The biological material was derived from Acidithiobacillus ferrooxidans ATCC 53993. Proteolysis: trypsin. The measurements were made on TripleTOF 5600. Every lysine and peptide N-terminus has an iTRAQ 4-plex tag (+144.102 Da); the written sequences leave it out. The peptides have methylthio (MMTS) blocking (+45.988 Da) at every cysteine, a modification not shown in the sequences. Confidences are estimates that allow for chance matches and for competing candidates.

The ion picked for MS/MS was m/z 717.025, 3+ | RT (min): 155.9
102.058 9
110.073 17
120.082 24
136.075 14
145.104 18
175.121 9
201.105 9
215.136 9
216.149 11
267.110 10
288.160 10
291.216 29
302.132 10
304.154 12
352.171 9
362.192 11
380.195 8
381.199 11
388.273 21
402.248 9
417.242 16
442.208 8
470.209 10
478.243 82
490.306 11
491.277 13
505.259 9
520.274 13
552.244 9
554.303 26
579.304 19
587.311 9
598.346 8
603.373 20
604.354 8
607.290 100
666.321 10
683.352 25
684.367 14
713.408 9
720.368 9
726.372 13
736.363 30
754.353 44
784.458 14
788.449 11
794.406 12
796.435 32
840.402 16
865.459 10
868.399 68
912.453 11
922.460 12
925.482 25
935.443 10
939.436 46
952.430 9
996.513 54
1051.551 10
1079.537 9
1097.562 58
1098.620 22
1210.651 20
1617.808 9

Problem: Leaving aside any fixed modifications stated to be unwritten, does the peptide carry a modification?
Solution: The answer is no.

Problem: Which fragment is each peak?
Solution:
y1 +R	175.121
y3 +IE	417.242
y4 +H	554.303
y5 +E	683.352
y6 +I	796.435
y7 +E	925.482
y8 +A	996.513
y9 +T	1097.562
y10 +L	1210.651
b1 +A	216.149
b3 +FD	478.243
b4 +E	607.290
b5 +F	754.353
b6 +N	868.399
b7 +A	939.436
y5-NH3	666.321
y9-H2O	1079.537
a6	840.402
int. EH	267.110
int. IEH	380.195
immonium H	110.073
immonium F	120.082

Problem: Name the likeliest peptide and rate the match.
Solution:
1. AFDEFNALTAEIEHIER (almost certain, 99%)

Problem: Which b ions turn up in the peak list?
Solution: b1, b3, b4, b5, b6 and b7.